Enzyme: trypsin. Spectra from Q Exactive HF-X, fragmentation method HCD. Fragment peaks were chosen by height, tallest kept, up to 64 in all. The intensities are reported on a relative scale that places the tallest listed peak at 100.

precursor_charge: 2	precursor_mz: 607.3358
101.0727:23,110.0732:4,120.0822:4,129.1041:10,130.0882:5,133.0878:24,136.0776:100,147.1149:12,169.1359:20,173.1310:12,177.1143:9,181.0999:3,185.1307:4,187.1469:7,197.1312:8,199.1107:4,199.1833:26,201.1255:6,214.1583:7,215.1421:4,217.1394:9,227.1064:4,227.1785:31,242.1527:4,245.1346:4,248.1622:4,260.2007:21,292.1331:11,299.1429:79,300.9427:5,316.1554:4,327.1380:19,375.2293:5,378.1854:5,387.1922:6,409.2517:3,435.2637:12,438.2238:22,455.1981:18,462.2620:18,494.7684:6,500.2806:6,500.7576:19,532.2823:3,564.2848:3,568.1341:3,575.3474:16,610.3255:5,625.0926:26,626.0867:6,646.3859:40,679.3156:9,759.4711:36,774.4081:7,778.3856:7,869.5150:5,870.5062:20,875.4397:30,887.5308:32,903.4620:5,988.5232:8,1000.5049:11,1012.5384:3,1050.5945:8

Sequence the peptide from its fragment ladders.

Precursor m/z = 607.3358, charge = 2+, neutral mass = 1212.657 Da.

y series read C-terminus first; origin at water plus a proton (19.018):
y1 147.1149: +128.0971 = K
y2 260.2007: +113.0858 = L/I
y3 375.2293: +115.0286 = D
y4 462.2620: +87.0327 = S
y5 575.3474: +113.0854 = L/I
y6 646.3859: +71.0385 = A
y7 759.4711: +113.0852 = L/I
y8 887.5308: +128.0597 = Q
y9 1050.5945: +163.0637 = Y
What remains between the final y ion and the whole peptide (MH+)? 163.07 = Y

b ladder from the N-terminus, baseline proton = 1.007:
b2 327.1380: +326.1307 = a gap consistent with Y + Y
b3 455.1981: +128.0601 = Q

The assignment is YYQIALSDLK, and calculation gives its mass as 1212.639 Da. The ladders do not distinguish L from I.

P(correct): 99%
Fragment annotation: imm(Q) 101.0727, y1-H2O 129.1041, y1-NH3 130.0882, imm(Y) 136.0776, y1 147.1149, LS-CO internal 173.1310, IA internal 185.1307, LS internal 201.1255, QI-CO internal 214.1583, QI internal 242.1527, y2 260.2007, YQ internal 292.1331, a2 299.1429, LSD internal 316.1554, b2 327.1380, y3 375.2293, ALSD internal 387.1922, y8-H2O++ 435.2637, b3 455.1981, y4 462.2620, y5 575.3474, y6 646.3859, y7 759.4711, y8-H2O 869.5150, y8-NH3 870.5062, y8 887.5308, y9 1050.5945